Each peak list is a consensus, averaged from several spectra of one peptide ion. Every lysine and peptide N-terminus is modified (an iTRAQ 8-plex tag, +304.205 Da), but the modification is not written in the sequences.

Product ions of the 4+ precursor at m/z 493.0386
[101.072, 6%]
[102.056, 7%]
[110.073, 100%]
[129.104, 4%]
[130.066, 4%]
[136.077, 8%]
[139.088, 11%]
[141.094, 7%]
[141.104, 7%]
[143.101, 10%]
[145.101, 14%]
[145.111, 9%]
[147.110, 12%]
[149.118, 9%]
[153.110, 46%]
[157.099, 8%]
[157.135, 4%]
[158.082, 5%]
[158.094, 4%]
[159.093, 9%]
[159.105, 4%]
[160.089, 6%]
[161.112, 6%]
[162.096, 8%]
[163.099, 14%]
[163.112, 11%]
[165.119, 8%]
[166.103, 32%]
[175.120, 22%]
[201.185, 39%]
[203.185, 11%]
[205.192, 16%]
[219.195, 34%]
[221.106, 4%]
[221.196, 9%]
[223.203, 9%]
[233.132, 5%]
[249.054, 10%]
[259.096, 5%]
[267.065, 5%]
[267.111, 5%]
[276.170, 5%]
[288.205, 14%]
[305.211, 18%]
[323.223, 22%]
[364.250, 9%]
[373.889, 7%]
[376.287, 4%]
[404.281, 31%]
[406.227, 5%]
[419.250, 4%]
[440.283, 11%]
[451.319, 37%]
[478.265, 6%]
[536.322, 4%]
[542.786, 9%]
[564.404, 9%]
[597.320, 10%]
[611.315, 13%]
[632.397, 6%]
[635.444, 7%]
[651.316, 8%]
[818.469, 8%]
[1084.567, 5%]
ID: VIDADHEHIAIK
Certainty: 0.99
Other candidates: nothing close
Share of listed intensity explained: 33%
Bonds covered: 9 of 11
From protein: Small ribosomal subunit protein uS2 (rpsB, P0A7V0)
Residues: 163-174
Species: Escherichia coli
Stretches of unproven order: I2-D3, A4-D5
Labelled peaks: 110.073 is imm(H), 451.319 is y1, 404.281 is b1, 305.211 is whole tag, 611.315 is b8++, 564.404 is y2, 542.786 is b7++, 818.469 is b5, 635.444 is y3, 102.056 is imm(E), 632.397 is b3, 478.265 is b6++, 1084.567 is b7, 376.287 is a1

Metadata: The origin of the sample is Escherichia coli. Frag. method: HCD.